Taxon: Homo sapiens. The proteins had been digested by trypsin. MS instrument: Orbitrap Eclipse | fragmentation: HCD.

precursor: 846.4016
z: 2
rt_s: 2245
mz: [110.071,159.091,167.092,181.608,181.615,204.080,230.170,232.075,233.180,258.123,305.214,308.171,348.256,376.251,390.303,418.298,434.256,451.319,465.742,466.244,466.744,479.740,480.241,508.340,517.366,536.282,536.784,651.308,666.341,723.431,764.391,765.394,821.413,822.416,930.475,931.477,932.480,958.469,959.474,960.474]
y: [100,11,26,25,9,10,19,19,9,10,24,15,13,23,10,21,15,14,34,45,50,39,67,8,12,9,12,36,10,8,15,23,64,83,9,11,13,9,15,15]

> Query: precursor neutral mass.
1690.789 Da, from (m/z − 1.00728) × 2.

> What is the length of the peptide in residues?
It has 12 residues.

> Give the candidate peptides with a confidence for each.
- [TMTpro]-AC[Carbamidomethyl]DLGHIWAC[Carbamidomethyl]AN - 99%

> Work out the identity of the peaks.
110.071,immonium H
159.091,immonium W
305.214,tag ion
308.171,int. LGH
348.256,a1
376.251,b1
479.740,b6^2+
536.282,b2
651.308,b3
764.391,b4
821.413,b5
930.475,a6
958.469,b6